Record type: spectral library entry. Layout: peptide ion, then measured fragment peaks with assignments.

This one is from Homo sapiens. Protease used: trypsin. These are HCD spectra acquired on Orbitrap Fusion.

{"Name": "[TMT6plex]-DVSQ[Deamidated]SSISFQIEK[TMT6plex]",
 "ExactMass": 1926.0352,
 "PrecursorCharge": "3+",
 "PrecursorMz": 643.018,
 "peaks": [[505.318,1.000,"y2"],[618.403,0.827,"y3"],[834.405,0.577,"b6"],[376.276,0.568,"y1"],[756.446,0.484],[120.081,0.441,"immonium F"],[816.395,0.423,"b6-H2O"],[1016.511,0.390,"b8-H2O"],[626.371,0.354],[230.170,0.300,"whole tag"],[1034.521,0.295,"b8"],[746.460,0.292,"y4"],[947.489,0.230,"b7"],[729.435,0.223,"y4-NH3"],[747.373,0.222,"b5"],[248.181,0.219],[173.458,0.198],[660.341,0.190,"b4"],[463.308,0.181],[207.113,0.173,"internal-SF-CO"],[136.076,0.161],[685.408,0.159],[843.551,0.157],[893.532,0.147,"y5"],[980.563,0.144,"y6"],[952.567,0.139],[627.113,0.129],[235.108,0.126,"internal-SF"],[929.481,0.124,"b7-H2O"],[110.071,0.120],[442.323,0.119],[808.467,0.114],[276.134,0.113,"internal-FQ"],[626.860,0.107],[812.472,0.100],[807.469,0.098],[718.419,0.097],[399.696,0.097],[729.362,0.097,"b5-H2O"],[728.449,0.095,"y4-H2O"]]}
Assignment confidence: very likely

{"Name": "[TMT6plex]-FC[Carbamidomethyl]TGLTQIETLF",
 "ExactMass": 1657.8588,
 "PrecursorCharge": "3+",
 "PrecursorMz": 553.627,
 "peaks": [[120.081,1.000,"immonium F"],[166.086,0.983,"y1"],[695.340,0.875,"b4"],[808.424,0.715,"b5"],[1037.529,0.601,"b7"],[909.472,0.311,"b6"],[446.233,0.279],[230.114,0.256,"internal-TQ"],[173.462,0.251],[455.241,0.251],[510.262,0.202],[173.453,0.166],[1019.516,0.159,"b7-H2O"],[454.745,0.155],[891.458,0.142,"b6-H2O"],[537.271,0.136,"b2"],[326.171,0.136,"internal-IET-H2O"],[213.087,0.131],[265.152,0.128],[780.426,0.125,"a5"],[376.275,0.118],[638.317,0.117,"b3"],[339.169,0.106],[230.170,0.094,"whole tag"],[279.170,0.093,"y2"],[1362.694,0.091,"b10-H2O"],[101.071,0.084,"immonium Q"],[197.128,0.084,"internal-LT-H2O"],[243.134,0.081,"internal-IE"],[212.103,0.078,"internal-TQ-H2O"],[195.077,0.075],[404.716,0.075],[1150.613,0.074,"b8"],[187.144,0.069,"internal-LT-CO"],[377.239,0.069,"b1"],[1009.538,0.065,"a7"],[344.181,0.059,"internal-IET"],[215.139,0.058,"internal-LT"],[298.177,0.054],[348.173,0.049]]}
Assignment confidence: near certain

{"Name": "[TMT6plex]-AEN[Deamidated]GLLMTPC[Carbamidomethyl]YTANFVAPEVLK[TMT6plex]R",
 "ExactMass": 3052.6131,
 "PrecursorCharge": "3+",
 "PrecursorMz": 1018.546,
 "peaks": [[545.277,1.000,"b3"],[1060.556,0.898,"b8"],[970.626,0.697,"y6"],[1041.663,0.635,"y7"],[959.508,0.563,"b7"],[828.468,0.546,"b6"],[1140.731,0.371,"y8"],[715.383,0.349,"b5"],[997.543,0.275,"y15^2"],[1401.842,0.241,"y10"],[173.460,0.222],[1255.682,0.220,"y20^2 iso1"],[1042.543,0.212,"b8-H2O"],[230.170,0.195,"whole tag"],[258.091,0.192,"internal-PC[Carbamidomethyl]"],[1287.801,0.181,"y9"],[430.250,0.168,"b2"],[1012.873,0.167,"precursor-NH3^3"],[1472.880,0.167,"y11"],[485.816,0.165,"y6^2"],[504.192,0.152],[1573.929,0.148,"y12"],[1255.180,0.130,"y20^2"],[1994.073,0.123,"y15"],[448.260,0.115],[175.119,0.115,"y1"],[421.154,0.109,"internal-PC[Carbamidomethyl]Y"],[953.599,0.105,"y6-NH3"],[1317.637,0.103,"b10"],[521.335,0.102,"y7^2"],[522.203,0.100,"internal-TPC[Carbamidomethyl]Y"],[1016.533,0.100],[957.452,0.098],[602.298,0.098,"b4"],[230.096,0.094,"internal-PC[Carbamidomethyl]-CO"],[530.781,0.092],[1048.565,0.089],[707.282,0.089,"internal-PC[Carbamidomethyl]YTAN"],[1448.756,0.088],[136.076,0.088,"immonium Y"]]}
Assignment confidence: near certain

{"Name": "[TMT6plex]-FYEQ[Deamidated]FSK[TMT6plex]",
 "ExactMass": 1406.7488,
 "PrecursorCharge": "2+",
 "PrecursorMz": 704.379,
 "peaks": [[1250.628,1.000],[230.170,0.975,"whole tag"],[1253.638,0.896],[1249.627,0.511],[1031.527,0.500,"y6"],[377.238,0.350,"b1"],[798.386,0.323,"b4"],[1178.589,0.321],[610.376,0.270,"y3"],[739.419,0.256,"y4"],[376.276,0.254,"y1"],[669.346,0.242,"b3"],[868.463,0.235,"y5"],[349.244,0.226,"a1"],[945.454,0.188,"b5"],[463.307,0.186,"y2"],[540.302,0.182,"b2"],[173.454,0.176],[420.214,0.164],[1050.493,0.151],[248.181,0.135],[1232.602,0.123],[695.377,0.105,"precursor-H2O^2"],[476.756,0.101],[920.010,0.098],[173.464,0.097],[447.315,0.095],[473.329,0.094],[512.305,0.089,"a2"],[1235.614,0.077],[136.076,0.073,"immonium Y"],[110.071,0.071],[570.661,0.064],[272.172,0.061],[175.119,0.059],[176.160,0.057],[917.457,0.057,"a5"],[770.390,0.057,"a4"],[343.253,0.057],[120.081,0.053,"immonium F"]]}
Assignment confidence: near certain